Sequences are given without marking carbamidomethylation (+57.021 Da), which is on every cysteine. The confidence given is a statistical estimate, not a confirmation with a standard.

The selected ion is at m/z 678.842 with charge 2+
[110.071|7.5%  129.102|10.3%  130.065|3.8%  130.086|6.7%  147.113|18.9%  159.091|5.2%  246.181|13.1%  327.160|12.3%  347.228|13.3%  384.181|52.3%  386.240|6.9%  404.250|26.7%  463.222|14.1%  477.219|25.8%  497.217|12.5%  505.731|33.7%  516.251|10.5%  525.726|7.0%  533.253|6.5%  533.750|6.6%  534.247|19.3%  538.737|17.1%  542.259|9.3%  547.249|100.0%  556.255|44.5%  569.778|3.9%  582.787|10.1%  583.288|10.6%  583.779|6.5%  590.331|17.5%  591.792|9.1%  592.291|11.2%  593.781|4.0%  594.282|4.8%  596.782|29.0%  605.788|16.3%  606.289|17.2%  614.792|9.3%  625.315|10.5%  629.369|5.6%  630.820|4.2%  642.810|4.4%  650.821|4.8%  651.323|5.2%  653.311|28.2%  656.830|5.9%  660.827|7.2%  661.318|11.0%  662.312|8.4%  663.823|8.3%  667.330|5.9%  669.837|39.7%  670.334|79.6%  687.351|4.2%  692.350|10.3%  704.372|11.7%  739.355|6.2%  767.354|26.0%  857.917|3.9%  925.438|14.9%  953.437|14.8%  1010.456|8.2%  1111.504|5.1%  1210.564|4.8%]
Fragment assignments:
147.11	y1+ +K
246.18	y2+ +V
347.23	y3+ +T
404.25	y4+ +G
590.33	y5+ +W
704.37	y6+ +N
593.78	y12++
516.25	b6+
653.31	b7+ +H
327.16	b7++
767.35	b8+ +N
384.18	b8++
953.44	b9+ +W
477.22	b9++
1010.46	b10+ +G
505.73	b10++
1111.50	b11+ +T
556.26	b11++
1210.56	b12+ +V
605.79	b12++
129.10	y1-H2O+
130.09	y1-NH3+
386.24	y4-H2O+
687.35	y6-NH3+
497.22	b10-NH3++
547.25	b11-H2O++
596.78	b12-H2O++
625.32	a7+
739.36	a8+
925.44	a9+
669.84	precursor-H2O++
670.33	precursor-NH3++
110.07	imm H
159.09	imm W
594.28	y12++ iso1
606.29	b12++ iso1
Candidate: R(+14.02)GGSGSHNWGTVK
Chance of being right: 99%
Formula: C57H89N21O18; Cleavages seen: 8 of 12; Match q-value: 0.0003; Measured neutral mass: 1355.669 Da; Stretches of unproven order: G2-S6

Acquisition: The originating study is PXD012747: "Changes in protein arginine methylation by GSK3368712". The sample was taken from Homo sapiens. The proteins were cleaved with trypsin. The spectra were recorded with HCD fragmentation.